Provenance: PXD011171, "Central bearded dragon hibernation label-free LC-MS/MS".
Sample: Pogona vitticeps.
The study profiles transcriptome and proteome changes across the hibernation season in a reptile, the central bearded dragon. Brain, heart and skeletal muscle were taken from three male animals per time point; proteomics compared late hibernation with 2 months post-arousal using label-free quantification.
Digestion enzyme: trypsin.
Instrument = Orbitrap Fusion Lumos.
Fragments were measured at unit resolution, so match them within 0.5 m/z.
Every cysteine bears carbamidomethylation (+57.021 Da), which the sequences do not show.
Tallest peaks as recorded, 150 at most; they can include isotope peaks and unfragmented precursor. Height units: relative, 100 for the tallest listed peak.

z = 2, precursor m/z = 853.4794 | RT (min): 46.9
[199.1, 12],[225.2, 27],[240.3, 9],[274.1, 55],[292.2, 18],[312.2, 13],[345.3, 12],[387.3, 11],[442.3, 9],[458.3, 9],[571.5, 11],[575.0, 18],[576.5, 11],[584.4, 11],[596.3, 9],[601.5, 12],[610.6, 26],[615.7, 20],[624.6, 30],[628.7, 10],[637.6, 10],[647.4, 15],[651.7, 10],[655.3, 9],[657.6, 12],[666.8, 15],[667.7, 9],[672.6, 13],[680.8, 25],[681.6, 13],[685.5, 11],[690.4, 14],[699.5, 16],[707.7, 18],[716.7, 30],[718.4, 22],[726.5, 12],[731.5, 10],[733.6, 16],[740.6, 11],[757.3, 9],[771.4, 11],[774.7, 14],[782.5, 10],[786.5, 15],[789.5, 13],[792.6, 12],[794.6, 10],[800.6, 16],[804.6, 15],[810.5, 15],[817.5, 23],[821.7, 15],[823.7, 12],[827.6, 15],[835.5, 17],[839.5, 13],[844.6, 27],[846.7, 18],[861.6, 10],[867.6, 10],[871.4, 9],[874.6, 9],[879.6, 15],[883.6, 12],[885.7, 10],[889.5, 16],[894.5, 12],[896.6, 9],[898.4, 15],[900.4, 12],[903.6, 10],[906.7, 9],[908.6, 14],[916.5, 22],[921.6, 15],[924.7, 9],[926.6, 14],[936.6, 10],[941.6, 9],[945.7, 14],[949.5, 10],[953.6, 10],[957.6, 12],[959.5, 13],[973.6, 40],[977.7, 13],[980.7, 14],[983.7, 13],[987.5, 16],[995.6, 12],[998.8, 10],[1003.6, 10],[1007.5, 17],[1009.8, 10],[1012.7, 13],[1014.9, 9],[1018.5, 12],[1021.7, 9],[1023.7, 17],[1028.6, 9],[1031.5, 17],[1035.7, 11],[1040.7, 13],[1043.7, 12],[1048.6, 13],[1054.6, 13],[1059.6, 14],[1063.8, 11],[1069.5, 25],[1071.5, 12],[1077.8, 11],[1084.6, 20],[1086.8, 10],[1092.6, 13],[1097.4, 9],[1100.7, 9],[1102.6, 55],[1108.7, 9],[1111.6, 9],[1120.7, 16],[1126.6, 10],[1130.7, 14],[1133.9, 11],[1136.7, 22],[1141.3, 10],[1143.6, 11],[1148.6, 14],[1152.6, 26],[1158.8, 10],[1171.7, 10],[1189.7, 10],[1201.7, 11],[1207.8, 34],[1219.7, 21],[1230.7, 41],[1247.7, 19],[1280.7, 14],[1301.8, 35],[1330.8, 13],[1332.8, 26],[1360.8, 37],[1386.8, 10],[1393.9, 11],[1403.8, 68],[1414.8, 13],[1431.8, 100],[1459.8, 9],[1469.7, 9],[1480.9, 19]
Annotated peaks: 647.4 y6, 718.4 y7 +A, 817.5 y8 +V, 916.5 y9 +V, 973.6 y10 +G, 1102.6 y11 +E, 1230.7 y12 +K, 1301.8 y13 +A, 1414.8 y14 +I, 292.2 b3 +GFS, 889.5 b9, 1059.6 b11 +VA, 1130.7 b12 +A, 1201.7 b13 +A, 1330.8 b14 +E, 1084.6 y11-H2O, 274.1 b3-H2O, 387.3 b4-H2O, 458.3 b5-H2O, 844.6 parent-H2O²⁺
Potential peptides:
1) GFSIAKEGVVAAAEKTK	confident, 99%
Mods: none | Molecular formula: C76H128N20O24 | Calculated mass: 1704.9410 Da | Share of listed intensity explained: 20% | Backbone bonds with an ion: 12 of 16 | Species: Pogona vitticeps | Observed mass: 1704.944 Da | Residues the ladder does not order: G1-S3, K15-K17